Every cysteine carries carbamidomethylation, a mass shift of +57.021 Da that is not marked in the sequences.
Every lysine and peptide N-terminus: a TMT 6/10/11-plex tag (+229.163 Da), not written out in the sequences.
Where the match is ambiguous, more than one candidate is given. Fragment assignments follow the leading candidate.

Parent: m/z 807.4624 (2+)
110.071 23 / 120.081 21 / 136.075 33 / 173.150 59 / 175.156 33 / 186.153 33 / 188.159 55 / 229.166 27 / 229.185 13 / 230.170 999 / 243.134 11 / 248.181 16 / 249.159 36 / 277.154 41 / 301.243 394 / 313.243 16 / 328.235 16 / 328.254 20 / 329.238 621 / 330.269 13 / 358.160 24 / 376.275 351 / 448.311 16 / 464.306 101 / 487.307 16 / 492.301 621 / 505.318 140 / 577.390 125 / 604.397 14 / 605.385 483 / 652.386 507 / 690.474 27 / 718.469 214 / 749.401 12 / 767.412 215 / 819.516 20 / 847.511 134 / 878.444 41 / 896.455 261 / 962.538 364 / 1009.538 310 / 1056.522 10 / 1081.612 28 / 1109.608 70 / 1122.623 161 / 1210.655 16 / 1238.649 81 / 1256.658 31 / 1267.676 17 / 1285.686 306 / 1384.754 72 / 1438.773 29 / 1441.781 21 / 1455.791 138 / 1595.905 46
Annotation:
y1: 376.275
y2: 505.318
y3: 652.386
y4: 767.412
y5: 896.455
y6: 1009.538
y7: 1122.623
y8: 1285.686
b1: 329.238
b2: 492.301
b3: 605.385
b4: 718.469
b5: 847.511
b6: 962.538
b7: 1109.608
b8: 1238.649
y2-H2O: 487.307
y4-H2O: 749.401
y5-H2O: 878.444
y8-H2O: 1267.676
a1: 301.243
a2: 464.306
a3: 577.390
a4: 690.474
a5: 819.516
a7: 1081.612
a8: 1210.655
internal-IE: 243.134
internal-YI-CO: 249.159
internal-YI: 277.154
internal-IED: 358.160
imm F: 120.081
imm Y: 136.075
intact tag: 230.170
Possible peptides:
  VYIIEDFEK: 99%
Modifications: only the fixed ones | Monoisotopic mass: 1612.9118 Da | Matched intensity: 91% | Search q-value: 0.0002 | Neutral mass: 1612.910 Da | Stretches of unproven order: none

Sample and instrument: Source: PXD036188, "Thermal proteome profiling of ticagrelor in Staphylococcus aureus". Origin (species): Staphylococcus aureus. Conditions of this sample: tmt mix: ticagrelor doses and temperatures (2D thermal proteome profiling). Enzymatic digestion was performed using trypsin. Instrument = Q Exactive.